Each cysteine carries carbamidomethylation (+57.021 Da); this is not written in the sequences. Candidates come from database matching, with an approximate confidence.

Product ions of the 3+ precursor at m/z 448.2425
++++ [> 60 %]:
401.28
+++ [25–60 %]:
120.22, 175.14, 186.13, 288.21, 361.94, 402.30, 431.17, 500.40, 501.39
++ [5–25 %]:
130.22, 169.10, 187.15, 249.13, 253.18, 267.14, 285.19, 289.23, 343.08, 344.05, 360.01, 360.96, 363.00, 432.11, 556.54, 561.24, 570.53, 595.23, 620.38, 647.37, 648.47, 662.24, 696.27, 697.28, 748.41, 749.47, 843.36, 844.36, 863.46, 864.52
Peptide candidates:
- NVEHDTFVLIR | 99%
Modified residues: none
Bonds covered: 8 of 10
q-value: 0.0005
Measured neutral mass: 1341.706 Da
Peak labels: 175.14 -> y1, 186.13 -> a2, 288.21 -> y2, 343.08 -> b3, 401.28 -> y3, 402.30 -> y3 M+1, 500.40 -> y4, 595.23 -> b5, 647.37 -> y5, 696.27 -> b6, 748.41 -> y6, 843.36 -> b7, 863.46 -> y7

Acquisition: The sample was sourced from Danio rerio. Sample details: material: extracellular vesicles. Digestion protease: trypsin. MS/MS on LTQ Orbitrap, fragmentation by HCD. The fragment scans are low resolution (about ±0.5 m/z).